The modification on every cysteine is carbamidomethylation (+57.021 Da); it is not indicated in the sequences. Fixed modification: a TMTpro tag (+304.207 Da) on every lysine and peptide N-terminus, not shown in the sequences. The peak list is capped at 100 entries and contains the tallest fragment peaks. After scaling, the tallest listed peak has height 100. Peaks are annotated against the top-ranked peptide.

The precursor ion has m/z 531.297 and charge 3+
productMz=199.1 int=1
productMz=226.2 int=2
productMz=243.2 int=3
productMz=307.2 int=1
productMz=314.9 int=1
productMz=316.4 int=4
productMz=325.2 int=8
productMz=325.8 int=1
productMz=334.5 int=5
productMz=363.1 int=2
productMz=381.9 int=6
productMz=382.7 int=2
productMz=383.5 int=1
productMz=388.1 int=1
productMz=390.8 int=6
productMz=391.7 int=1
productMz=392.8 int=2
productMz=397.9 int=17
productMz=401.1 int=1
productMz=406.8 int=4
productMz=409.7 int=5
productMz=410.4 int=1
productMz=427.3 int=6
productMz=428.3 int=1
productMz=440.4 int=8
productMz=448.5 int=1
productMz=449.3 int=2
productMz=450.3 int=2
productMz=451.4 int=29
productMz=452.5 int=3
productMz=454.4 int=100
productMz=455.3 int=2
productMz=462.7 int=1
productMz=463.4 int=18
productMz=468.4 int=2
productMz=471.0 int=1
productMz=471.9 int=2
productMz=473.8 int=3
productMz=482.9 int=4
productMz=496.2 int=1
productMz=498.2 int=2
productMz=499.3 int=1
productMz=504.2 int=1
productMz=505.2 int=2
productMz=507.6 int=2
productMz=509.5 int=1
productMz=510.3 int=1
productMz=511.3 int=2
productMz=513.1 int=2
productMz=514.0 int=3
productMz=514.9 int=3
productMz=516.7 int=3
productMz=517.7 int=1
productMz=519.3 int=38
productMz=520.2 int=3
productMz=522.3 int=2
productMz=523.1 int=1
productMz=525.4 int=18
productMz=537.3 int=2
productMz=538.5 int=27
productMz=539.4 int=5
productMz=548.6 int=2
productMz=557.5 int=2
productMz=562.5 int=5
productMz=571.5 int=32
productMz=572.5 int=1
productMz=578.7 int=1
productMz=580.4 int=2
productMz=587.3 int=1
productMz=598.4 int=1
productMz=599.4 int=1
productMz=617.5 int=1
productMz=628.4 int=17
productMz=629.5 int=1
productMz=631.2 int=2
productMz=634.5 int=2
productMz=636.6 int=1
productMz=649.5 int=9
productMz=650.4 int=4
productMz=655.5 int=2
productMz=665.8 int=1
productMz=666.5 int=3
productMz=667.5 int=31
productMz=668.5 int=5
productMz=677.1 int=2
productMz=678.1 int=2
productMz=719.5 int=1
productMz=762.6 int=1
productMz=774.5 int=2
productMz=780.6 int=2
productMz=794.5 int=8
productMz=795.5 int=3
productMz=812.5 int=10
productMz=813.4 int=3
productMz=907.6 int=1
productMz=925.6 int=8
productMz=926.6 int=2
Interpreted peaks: 390.8 [y4++] | 397.9 [b4-H2O++] | 406.8 [b4++] | 440.4 [a1] | 451.4 [y1] | 452.5 [y1 isotope] | 454.4 [b5-H2O++] | 463.4 [b5++] | 482.9 [y6++] | 525.4 [precursor-H2O+++] | 538.5 [y2] | 539.4 [y2 isotope] | 571.5 [b7++] | 628.4 [b2] | 629.5 [b2 isotope] | 649.5 [y3-H2O] | 650.4 [y3-H2O isotope] | 667.5 [y3] | 668.5 [y3 isotope] | 780.6 [y4] | 812.5 [b4] | 813.4 [b4 isotope] | 925.6 [b5] | 926.6 [b5 isotope]
Leading candidate: YCPSIESK
Estimated confidence: 99%
Modifications: only the fixed ones | Molecular formula: C58[13C]14H116N12[15N]4O21S | Intensity explained: 65% | Backbone bonds with an ion: 5 of 7 | Source protein: 5-taurinomethyluridine-[tRNA] synthase subunit MTO1, mitochondrial (MTO1, Q9Y2Z2) | Organism: Homo sapiens | Precursor neutral mass: 1590.869 Da | Stretches of unproven order: Y1-C2, P3-S4

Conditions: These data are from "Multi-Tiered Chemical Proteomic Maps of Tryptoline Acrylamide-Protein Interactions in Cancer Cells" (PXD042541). In terms of species, the sample is from Homo sapiens. Conditions of this sample: strain: Ramos; material: cells. The protease here was trypsin. Precursors were fragmented using CID. Fragment tolerance: 0.5 m/z.